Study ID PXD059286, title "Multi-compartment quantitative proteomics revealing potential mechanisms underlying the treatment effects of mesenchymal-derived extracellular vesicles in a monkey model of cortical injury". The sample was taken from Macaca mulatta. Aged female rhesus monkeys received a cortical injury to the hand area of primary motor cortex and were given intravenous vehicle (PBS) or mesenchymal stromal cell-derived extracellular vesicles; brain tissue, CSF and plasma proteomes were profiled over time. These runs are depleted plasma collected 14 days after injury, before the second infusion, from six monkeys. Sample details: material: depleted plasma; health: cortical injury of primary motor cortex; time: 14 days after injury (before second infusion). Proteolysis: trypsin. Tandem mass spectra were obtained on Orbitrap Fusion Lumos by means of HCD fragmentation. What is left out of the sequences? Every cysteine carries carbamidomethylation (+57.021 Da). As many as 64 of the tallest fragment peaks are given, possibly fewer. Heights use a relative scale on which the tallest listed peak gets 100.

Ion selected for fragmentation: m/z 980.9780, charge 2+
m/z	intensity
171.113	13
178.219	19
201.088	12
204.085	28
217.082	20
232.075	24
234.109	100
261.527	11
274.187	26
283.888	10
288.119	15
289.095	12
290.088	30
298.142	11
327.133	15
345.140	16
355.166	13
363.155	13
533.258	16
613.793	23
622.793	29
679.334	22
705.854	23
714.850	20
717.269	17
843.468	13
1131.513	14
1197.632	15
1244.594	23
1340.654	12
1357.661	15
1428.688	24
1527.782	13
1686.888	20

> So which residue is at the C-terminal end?
Glutamine [Q].

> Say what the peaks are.
234.109	y2
363.155	y3
533.258	y5
232.075	b2
289.095	b3
717.269	b7
1131.513	b11
1244.594	b12
622.793	b12++
1357.661	b13
679.334	b13++
1428.688	b14
714.850	b14++
1527.782	b15
217.082	y2-NH3
345.140	y3-H2O
613.793	b12-H2O++
1340.654	b13-NH3
705.854	b14-H2O++
171.113	int AV
201.088	int EA
288.119	int AES
298.142	int PEA

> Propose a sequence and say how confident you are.
CAGPEAMKGQTLLAVAESQ, 99%